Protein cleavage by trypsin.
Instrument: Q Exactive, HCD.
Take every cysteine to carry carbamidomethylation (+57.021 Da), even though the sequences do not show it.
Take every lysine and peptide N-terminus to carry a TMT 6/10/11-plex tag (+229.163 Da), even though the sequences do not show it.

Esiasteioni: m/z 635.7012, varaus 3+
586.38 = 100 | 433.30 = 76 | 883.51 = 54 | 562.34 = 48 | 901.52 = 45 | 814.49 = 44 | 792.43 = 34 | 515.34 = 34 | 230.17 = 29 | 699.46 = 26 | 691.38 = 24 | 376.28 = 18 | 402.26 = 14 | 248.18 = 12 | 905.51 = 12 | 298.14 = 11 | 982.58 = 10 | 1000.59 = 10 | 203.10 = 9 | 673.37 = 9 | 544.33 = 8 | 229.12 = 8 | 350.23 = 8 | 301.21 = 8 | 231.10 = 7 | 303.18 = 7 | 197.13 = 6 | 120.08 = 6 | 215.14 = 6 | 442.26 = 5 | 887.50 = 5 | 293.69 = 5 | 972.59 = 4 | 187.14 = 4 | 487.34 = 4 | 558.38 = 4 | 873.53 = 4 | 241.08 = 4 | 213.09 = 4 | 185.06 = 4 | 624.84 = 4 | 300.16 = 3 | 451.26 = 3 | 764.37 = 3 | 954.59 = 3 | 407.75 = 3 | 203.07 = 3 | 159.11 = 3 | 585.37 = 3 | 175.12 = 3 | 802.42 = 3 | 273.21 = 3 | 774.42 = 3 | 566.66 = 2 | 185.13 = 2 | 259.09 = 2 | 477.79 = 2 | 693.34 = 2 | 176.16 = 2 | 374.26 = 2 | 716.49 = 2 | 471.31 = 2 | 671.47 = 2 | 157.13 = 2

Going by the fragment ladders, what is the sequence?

For the precursor at m/z 635.7012 in charge state 3+, the neutral mass is 1904.082 Da.

y series, C-terminal residue first, counted from water plus a proton (19.018):
y1 376.28: +357.26 = K(+229.16)
y2 433.30: +57.02 = G
y3 562.34: +129.04 = E
y4 691.38: +129.04 = E
y5 792.43: +101.05 = T
y6 905.51: +113.08 = L/I
Beyond the last y ion, up to the whole peptide (MH+): 999.58 = a gap, not read here

b ladder, starting at 1.007 for a proton, read from the N-terminus:
b1 301.21: +300.20 = A with the terminal +229.16
b2 402.26: +101.05 = T
b3 515.34: +113.08 = L/I
b4 586.38: +71.04 = A
b5 699.46: +113.08 = L/I
b6 814.49: +115.03 = D
b7 901.52: +87.03 = S
b8 1000.59: +99.07 = V

Match = ATLALDSVLTEEGK, mass (calc.) = 1904.087 Da. Telling L from I takes more than these masses.

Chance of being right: 99%
Peak labels:
  586.38 b4
  433.30 y2
  883.51 b7-18
  562.34 y3
  901.52 b7
  814.49 b6
  792.43 y5
  515.34 b3
  230.17 intact tag
  699.46 b5
  691.38 y4
  376.28 y1
  402.26 b2
  905.51 y6
  982.58 b8-18
  1000.59 b8
  203.10 int(TE-28)
  673.37 y4-18
  544.33 y3-18
  229.12 int(LD)
  301.21 b1
  231.10 int(TE)
  197.13 int(TL-18)
  215.14 int(TL)
  887.50 y6-18
  972.59 a8
  187.14 int(TL-28)
  487.34 a3
  558.38 a4
  873.53 a7
  241.08 int(EE-18)
  213.09 int(TE-18)
  185.06 int(DS-18)
  300.16 int(ALD)
  203.07 int(DS)
  273.21 a1
  774.42 y5-18
  185.13 int(LA)
  259.09 int(EE)
  374.26 a2
  671.47 a5
  157.13 int(LA-28)